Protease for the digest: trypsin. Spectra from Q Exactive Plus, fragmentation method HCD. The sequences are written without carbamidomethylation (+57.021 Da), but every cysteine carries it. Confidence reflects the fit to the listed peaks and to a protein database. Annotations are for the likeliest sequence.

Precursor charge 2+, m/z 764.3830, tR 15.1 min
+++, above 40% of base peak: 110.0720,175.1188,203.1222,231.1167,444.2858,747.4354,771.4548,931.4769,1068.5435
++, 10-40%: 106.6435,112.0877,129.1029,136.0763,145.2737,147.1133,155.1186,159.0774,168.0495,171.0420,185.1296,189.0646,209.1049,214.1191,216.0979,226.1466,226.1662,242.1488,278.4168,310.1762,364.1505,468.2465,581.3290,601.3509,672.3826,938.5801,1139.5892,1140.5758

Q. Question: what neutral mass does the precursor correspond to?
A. 1526.751 Da [(m/z − 1.00728) × 2].

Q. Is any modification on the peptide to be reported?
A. Nope.

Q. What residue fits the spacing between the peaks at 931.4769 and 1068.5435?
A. The spacing comes out at 137.0666. That corresponds to histidine (H), residue mass 137.0589.

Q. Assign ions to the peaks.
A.
- 110.0720: H immonium
- 175.1188: y1
- 931.4769: y8
- 203.1222: a2
- 1068.5435: y9
- 231.1167: b2
- 771.4548: y7
- 214.1191: internal NV
- 672.3826: y6
- 601.3509: y5
- 1140.5758: y10 M+1
- 1139.5892: y10
- 112.0877: R-NH3 immonium
- 159.0774: internal SA
- 209.1049: internal AH

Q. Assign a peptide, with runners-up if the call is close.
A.
* VMSAAHCVANVNVR	0.99

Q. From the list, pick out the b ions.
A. b2.

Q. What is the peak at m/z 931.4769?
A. Ion y8 is the peak at m/z 931.4769: the last 8 residues (CVANVNVR), charge 1+.

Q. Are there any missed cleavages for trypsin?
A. None.